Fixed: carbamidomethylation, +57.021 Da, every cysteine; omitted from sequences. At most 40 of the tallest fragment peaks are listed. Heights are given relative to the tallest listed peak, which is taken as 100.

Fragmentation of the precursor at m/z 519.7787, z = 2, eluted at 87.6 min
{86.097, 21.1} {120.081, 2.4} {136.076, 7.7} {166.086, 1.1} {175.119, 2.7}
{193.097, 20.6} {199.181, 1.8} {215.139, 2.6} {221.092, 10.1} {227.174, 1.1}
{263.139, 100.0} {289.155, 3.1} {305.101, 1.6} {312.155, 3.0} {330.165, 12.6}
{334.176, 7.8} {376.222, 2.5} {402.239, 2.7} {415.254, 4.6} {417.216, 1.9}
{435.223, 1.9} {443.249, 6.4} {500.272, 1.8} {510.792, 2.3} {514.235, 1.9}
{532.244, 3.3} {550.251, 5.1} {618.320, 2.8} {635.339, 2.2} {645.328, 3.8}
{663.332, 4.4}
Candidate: GYLTDIIPF (confidence 99%)
PTMs: none | Formula: C51H75N9O14 | Error: -0.5 ppm | Bond coverage: 7 of 8 | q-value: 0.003 | Taxon: Psylliodes chrysocephalus | Measured neutral mass: 1037.543 Da | Peptide ends: one end was not made by the enzyme | Order taken from the database: G1-Y2
Identified fragments: {"y2": 263.139, "imm. L/I": 86.097, "a2": 193.097, "internal LTD": 330.165, "b2": 221.092, "b3": 334.176, "imm. Y": 136.076, "internal LTDI": 443.249, "b5": 550.251, "b6": 663.332, "b6-H2O": 645.328, "b5-H2O": 532.244, "internal LTD-H2O": 312.155, "internal LT": 215.139, "y3": 376.222, "imm. F": 120.081, "a6": 635.339, "b4-H2O": 417.216, "b4": 435.223, "internal II-CO": 199.181, "y1": 166.086, "internal II": 227.174}

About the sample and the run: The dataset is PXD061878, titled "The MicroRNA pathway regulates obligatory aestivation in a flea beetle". Derived from Psylliodes chrysocephalus. Sample conditions: material: whole body, adult females (pool of 4). Enzymatic digestion was performed using trypsin. Precursors were fragmented using HCD; instrument: Q Exactive.